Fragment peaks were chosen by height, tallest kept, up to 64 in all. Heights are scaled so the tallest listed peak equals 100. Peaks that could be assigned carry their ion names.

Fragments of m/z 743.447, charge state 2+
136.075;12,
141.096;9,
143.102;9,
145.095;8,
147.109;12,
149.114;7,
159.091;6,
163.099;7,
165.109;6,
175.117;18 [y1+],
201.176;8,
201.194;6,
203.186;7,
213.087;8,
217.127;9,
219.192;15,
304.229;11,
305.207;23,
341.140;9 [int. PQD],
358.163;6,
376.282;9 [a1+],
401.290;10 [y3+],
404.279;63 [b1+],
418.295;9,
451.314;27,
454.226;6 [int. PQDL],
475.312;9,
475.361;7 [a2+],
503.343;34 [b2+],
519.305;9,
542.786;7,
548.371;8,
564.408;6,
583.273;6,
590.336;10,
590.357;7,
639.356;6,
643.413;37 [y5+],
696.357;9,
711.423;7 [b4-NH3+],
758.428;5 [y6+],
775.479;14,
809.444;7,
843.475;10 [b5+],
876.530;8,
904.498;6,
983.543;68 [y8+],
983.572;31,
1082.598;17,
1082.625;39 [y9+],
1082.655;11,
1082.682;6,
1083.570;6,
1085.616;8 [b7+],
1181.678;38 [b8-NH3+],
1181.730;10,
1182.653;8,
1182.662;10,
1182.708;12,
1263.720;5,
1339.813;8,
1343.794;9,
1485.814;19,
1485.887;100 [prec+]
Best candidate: [iTRAQ8plex]-VVPQDLELLR
Confidence: 99%
Calculated mass: 1484.8869 Da; Matched intensity: 50%; Cleavages seen: 6 of 9; Source protein: Ribosomal RNA small subunit methyltransferase Nep1 (nep1, A0A097QUI8); Residues: 121-130; Organism: Thermococcus eurythermalis; Residues whose order the peaks leave open: P3-Q4, L6-E7

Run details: The sample under study is from Thermococcus eurythermalis. For digestion, trypsin was used. Instrument | TripleTOF 5600.